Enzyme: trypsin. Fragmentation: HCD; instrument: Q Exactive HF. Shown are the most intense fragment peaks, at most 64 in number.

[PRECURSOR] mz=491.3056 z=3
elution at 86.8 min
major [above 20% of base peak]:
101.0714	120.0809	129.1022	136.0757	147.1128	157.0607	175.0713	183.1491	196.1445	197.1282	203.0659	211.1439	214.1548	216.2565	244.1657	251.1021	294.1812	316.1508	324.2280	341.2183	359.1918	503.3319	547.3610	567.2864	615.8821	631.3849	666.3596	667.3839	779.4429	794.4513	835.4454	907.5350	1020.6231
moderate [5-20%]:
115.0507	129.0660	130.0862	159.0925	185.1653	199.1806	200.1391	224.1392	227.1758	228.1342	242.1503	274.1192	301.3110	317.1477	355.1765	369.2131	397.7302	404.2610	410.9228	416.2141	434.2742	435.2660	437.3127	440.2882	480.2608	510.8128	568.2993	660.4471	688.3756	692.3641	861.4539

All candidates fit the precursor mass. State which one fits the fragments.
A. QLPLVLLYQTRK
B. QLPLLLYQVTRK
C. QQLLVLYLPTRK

B fits best.

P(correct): 99%
Ion assignments:
m/z 101.0714: a1
m/z 129.1022: y1-18
m/z 130.0862: y1-17
m/z 136.0757: imm Y
m/z 147.1128: y1
m/z 214.1548: a2
m/z 224.1392: b2-18
m/z 242.1503: b2
m/z 324.2280: internal-LPL
m/z 397.7302: y6^2
m/z 404.2610: y3
m/z 410.9228: y10^3
m/z 434.2742: b4-18
m/z 437.3127: internal-LPLL
m/z 503.3319: y4
m/z 510.8128: y8^2
m/z 547.3610: b5-18
m/z 615.8821: y10^2
m/z 631.3849: y5
m/z 660.4471: b6-18
m/z 794.4513: y6
m/z 907.5350: y7
m/z 1020.6231: y8
Apparently also in the isolation window: SDLVSWFK [z=2] - b2 203.0659, y2 294.1812, b3 316.1508, y3 480.2608, y5 666.3596, y6 779.4429